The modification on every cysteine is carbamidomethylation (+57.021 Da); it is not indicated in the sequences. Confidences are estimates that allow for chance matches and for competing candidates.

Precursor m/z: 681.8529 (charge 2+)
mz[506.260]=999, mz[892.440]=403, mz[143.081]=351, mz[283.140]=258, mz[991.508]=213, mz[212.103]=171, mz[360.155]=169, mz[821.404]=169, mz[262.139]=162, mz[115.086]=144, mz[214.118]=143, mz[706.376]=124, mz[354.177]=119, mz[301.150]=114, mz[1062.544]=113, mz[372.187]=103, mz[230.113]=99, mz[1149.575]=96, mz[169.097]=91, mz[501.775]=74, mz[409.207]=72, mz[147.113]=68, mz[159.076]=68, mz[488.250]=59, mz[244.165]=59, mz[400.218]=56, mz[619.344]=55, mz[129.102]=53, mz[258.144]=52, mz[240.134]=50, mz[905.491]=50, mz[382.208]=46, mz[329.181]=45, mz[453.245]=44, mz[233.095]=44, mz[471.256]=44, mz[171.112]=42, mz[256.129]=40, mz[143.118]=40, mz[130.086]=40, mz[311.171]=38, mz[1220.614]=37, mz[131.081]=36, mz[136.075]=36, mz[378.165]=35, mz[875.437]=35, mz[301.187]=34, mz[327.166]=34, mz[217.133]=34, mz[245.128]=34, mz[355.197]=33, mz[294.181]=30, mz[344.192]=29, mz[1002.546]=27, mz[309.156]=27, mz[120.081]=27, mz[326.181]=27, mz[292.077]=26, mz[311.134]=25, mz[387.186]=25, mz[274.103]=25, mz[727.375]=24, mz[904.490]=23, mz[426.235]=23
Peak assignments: {"a2": 115.086, "Imm-F": 120.081, "y1-H2O": 129.102, "y1-NH3": 130.086, "int(AS-CO)": 131.081, "b2": 143.081, "int(AV-CO)": 143.118, "y1": 147.113, "int(AS)": 159.076, "int(AV)": 171.112, "int(AAS-H2O)": 212.103, "b3": 214.118, "int(PF-CO)": 217.133, "int(AAS)": 230.113, "int(SAV-H2O)": 240.134, "int(PF)": 245.128, "int(SAV)": 258.144, "y2": 262.139, "int(ADS)": 274.103, "b4-H2O": 283.140, "b4": 301.150, "int(ASAV)": 329.181, "a5": 344.192, "b5-H2O": 354.177, "int(PFD)": 360.155, "b5": 372.187, "int(ADSL)": 387.186, "y3": 409.207, "b6-H2O": 453.245, "b6": 471.256, "y4-H2O": 488.250, "y4": 506.260, "y5": 619.344, "y6": 706.376, "y7": 821.404, "y8": 892.440, "y9": 991.508, "y10": 1062.544, "y11": 1149.575, "y12": 1220.614}
Call: AAASAVADSLPFDK (almost certain, 99%)
Share of listed intensity explained: 84% | Cleavages seen: 12 of 13 | Organism: Homo sapiens | Observed mass: 1361.691 Da

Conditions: This sample is of Homo sapiens origin. The sample: clinical group: histologically normal; time: adult; material: heart; extract: basic reversed-phase peptide fractionation; method: basic reversed-phase fractionation, LTQ Orbitrap Velos; fraction: 03. Precursor fragmentation: HCD.